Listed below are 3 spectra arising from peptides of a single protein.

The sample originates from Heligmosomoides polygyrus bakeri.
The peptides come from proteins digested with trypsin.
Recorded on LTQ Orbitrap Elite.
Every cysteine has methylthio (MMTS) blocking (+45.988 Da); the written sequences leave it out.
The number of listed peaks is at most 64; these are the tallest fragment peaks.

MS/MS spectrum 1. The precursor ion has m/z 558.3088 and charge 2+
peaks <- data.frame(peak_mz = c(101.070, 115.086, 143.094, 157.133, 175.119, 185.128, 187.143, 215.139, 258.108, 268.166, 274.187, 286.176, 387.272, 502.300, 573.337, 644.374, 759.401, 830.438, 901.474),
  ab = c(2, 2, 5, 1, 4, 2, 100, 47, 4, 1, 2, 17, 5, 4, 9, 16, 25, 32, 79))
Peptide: TLAADAADIVR
Probability: 0.99
Lower-ranked matches: n/a
Fragment ions:
m/z 157.133: int LA-CO
m/z 175.119: y1
m/z 185.128: int LA
m/z 187.143: a2
m/z 215.139: b2
m/z 258.108: int AAD
m/z 268.166: b3-H2O
m/z 274.187: y2
m/z 286.176: b3
m/z 387.272: y3
m/z 502.300: y4
m/z 573.337: y5
m/z 644.374: y6
m/z 759.401: y7
m/z 830.438: y8
m/z 901.474: y9

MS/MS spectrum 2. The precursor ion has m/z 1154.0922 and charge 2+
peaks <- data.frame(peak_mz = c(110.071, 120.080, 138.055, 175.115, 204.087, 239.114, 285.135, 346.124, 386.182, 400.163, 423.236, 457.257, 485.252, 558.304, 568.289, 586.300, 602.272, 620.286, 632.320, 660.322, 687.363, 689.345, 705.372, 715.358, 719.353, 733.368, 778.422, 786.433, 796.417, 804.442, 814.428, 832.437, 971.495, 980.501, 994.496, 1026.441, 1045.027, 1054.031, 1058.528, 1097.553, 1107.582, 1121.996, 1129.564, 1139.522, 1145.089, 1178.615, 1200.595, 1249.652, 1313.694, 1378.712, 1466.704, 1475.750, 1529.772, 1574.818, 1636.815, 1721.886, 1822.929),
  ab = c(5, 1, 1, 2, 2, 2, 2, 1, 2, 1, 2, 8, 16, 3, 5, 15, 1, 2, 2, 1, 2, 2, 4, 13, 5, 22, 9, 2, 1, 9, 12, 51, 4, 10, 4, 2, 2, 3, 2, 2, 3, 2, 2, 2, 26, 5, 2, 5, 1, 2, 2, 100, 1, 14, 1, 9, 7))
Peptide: ISFHTFVPEAAITDQQVFTR
Probability: 0.99
Lower-ranked matches: n/a
Fragment ions:
m/z 110.071: imm H
m/z 120.080: imm F
m/z 239.114: int HT
m/z 285.135: int FH
m/z 386.182: int FHT
m/z 423.236: y3
m/z 457.257: a4
m/z 485.252: b4
m/z 558.304: a5
m/z 568.289: b5-H2O
m/z 586.300: b5
m/z 705.372: a6
m/z 715.358: b6-H2O
m/z 733.368: b6
m/z 778.422: y6
m/z 804.442: a7
m/z 814.428: b7-H2O
m/z 832.437: b7
m/z 971.495: y17-H2O++
m/z 980.501: y17++
m/z 994.496: y8
m/z 1045.027: y18-H2O++
m/z 1054.031: y18++
m/z 1058.528: b9
m/z 1097.553: y19++
m/z 1107.582: y9
m/z 1129.564: b10
m/z 1145.089: prec-H2O++
m/z 1178.615: y10
m/z 1200.595: b11
m/z 1249.652: y11
m/z 1313.694: b12
m/z 1378.712: y12
m/z 1475.750: y13
m/z 1529.772: b14
m/z 1574.818: y14
m/z 1721.886: y15
m/z 1822.929: y16

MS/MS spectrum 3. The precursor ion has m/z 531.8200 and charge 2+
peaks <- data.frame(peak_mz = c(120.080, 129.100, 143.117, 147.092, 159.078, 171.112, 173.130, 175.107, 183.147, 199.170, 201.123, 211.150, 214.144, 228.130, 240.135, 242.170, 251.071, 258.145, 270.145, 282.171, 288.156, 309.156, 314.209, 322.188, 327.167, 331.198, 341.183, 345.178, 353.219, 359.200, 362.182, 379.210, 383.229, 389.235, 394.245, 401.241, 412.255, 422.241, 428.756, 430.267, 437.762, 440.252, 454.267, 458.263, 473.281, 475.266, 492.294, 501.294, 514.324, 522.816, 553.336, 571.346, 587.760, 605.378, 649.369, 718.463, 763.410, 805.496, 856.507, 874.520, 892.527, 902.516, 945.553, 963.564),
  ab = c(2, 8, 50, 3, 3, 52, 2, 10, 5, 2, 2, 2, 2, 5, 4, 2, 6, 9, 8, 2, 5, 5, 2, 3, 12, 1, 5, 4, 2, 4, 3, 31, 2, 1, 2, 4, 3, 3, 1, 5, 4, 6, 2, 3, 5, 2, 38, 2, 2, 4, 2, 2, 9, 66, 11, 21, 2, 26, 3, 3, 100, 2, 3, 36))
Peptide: VASSILIGFR
Probability: 0.99
Lower-ranked matches: n/a
Fragment ions:
m/z 120.080: imm F
m/z 143.117: a2
m/z 159.078: int AS
m/z 171.112: b2
m/z 173.130: int SI-CO
m/z 201.123: int SI
m/z 240.135: b3-H2O
m/z 258.145: b3
m/z 270.145: int SSI-H2O
m/z 288.156: int SSI
m/z 314.209: int SIL
m/z 322.188: y2
m/z 327.167: b4-H2O
m/z 345.178: b4
m/z 362.182: y3-NH3
m/z 379.210: y3
m/z 394.245: y7-H2O++
m/z 401.241: int SSIL
m/z 430.267: a5
m/z 437.762: y8-H2O++
m/z 440.252: b5-H2O
m/z 458.263: b5
m/z 473.281: y9-H2O++
m/z 475.266: y4-NH3
m/z 492.294: y4
m/z 522.816: prec-H2O++
m/z 553.336: b6-H2O
m/z 571.346: b6
m/z 605.378: y5
m/z 718.463: y6
m/z 805.496: y7
m/z 874.520: y8-H2O
m/z 892.527: y8
m/z 945.553: y9-H2O
m/z 963.564: y9

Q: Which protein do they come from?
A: Peptidase_M13 domain-containing protein (HPBE_LOCUS19359, A0A3P8C7K1).

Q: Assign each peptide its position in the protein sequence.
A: TLAADAADIVR (101-111), ISFHTFVPEAAITDQQVFTR (149-168), VASSILIGFR (251-260).

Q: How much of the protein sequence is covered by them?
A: 41/673 residues (6%).